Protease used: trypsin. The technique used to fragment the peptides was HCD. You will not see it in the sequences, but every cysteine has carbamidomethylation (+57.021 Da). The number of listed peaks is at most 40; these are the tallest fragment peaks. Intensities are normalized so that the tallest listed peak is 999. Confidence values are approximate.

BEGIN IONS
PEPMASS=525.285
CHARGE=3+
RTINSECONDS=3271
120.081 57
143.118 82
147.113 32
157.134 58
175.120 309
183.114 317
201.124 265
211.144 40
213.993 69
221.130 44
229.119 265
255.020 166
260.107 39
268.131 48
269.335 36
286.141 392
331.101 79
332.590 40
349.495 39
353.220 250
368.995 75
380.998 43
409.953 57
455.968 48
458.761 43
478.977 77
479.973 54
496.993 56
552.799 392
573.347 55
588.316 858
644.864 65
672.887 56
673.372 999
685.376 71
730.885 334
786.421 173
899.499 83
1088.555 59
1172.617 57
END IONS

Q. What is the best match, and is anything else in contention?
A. LDGLAGMLTEQ(deam)LRR (99%)

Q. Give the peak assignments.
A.
175.120 y(1)
201.124 a(2)
229.119 b(2)
260.107 int(AGM)
268.131 b(3)-H2O
286.141 b(3)
458.761 y(7)²⁺
552.799 y(9)²⁺
573.347 y(4)
588.316 y(10)²⁺
644.864 y(11)²⁺
673.372 y(12)²⁺
685.376 y(5)-NH3
730.885 y(13)²⁺
786.421 y(6)-NH3
899.499 y(7)-NH3

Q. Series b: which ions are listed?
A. b2 and b3.

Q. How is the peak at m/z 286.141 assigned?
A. The ion at m/z 286.141 is b(3), corresponding to the first 3 residues (LDG), charge 1+.